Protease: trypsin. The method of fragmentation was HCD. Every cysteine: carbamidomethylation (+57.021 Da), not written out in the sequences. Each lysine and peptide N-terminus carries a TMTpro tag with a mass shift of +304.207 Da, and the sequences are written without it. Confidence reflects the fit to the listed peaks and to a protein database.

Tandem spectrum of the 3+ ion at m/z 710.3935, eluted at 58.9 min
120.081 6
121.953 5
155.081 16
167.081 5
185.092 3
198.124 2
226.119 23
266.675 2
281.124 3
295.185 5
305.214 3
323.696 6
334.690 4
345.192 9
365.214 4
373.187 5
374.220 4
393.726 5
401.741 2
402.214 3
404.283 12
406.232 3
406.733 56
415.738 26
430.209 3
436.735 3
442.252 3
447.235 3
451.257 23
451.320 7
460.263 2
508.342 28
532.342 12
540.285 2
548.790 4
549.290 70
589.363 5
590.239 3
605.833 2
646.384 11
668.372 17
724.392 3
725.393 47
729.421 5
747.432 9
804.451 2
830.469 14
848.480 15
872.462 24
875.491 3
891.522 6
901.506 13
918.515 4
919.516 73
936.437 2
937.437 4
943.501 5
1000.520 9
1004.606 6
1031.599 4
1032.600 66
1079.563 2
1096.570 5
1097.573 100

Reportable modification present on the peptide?
No.

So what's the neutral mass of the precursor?
The neutral mass is 2128.159 Da, from (m/z − 1.00728) × 3.

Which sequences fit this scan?
VQGGTTAIPGAFGCGK (confidence 99%)

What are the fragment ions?
451.320 = y1+, 508.342 = y2+, 668.372 = y3+, 334.690 = y3++, 725.393 = y4+, 872.462 = y5+, 436.735 = y5++, 943.501 = y6+, 1000.520 = y7+, 1097.573 = y8+, 549.290 = y8++, 605.833 = y9++, 404.283 = b1+, 532.342 = b2+, 589.363 = b3+, 646.384 = b4+, 747.432 = b5+, 848.480 = b6+, 919.516 = b7+, 1032.600 = b8+, 729.421 = b5-H2O+, 830.469 = b6-H2O+, 901.506 = b7-H2O+, 891.522 = a7+, 1004.606 = a8+, 155.081 = PG internal, 226.119 = PGA internal, 373.187 = PGAF internal, 430.209 = PGAFG internal, 590.239 = PGAFGC internal, 120.081 = immonium F, 305.214 = whole tag

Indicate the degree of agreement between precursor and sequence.
A theoretical m/z of 710.3938 puts the error at -0.4 ppm.

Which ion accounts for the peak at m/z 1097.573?
The ion y8+ accounts for m/z 1097.573: the last 8 residues (PGAFGCGK), charge 1+.

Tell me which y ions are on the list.
y1, y2, y3, y4, y5, y6, y7, y8 and y9.

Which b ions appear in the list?
b1, b2, b3, b4, b5, b6, b7 and b8.